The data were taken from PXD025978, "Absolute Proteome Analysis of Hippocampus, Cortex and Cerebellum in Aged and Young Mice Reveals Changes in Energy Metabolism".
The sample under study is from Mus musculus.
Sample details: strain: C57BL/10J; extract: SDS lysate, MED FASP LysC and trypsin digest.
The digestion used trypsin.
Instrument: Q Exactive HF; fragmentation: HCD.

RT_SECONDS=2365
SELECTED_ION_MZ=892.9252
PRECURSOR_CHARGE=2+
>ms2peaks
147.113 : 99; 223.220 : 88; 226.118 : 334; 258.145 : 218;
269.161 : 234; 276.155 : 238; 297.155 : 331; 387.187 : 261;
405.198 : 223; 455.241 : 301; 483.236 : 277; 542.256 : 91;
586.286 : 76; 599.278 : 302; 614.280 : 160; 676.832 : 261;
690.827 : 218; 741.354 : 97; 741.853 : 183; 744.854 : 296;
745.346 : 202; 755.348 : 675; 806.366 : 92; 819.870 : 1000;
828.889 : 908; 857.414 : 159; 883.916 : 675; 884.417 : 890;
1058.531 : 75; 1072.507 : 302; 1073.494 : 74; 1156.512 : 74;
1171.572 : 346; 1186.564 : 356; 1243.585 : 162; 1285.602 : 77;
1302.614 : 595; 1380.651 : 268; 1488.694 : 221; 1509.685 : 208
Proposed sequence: AGPAWMVTRSEGHEEK
ID confidence: 0.99
Alternatives: none
PTMs: none
Calculated mass: 1783.8312 Da
Precursor error: +2.6 ppm
Explained intensity: 90%
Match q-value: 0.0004
Stretches of unproven order: T8-E11
Fragment matches:
mz,ion
147.113,y1
276.155,y2
405.198,y3
542.256,y4
599.278,y5
1072.507,y9
1171.572,y10
586.286,y10++
1302.614,y11
1488.694,y12
744.854,y12++
828.889,y14++
857.414,y15++
226.118,b3
297.155,b4
483.236,b5
614.280,b6
1186.564,b11
1243.585,b12
1380.651,b13
690.827,b13++
1509.685,b14
755.348,b14++
819.870,b15++
258.145,y2-H2O
387.187,y3-H2O
269.161,a4
455.241,a5
883.916,prec-H2O++
884.417,prec-NH3++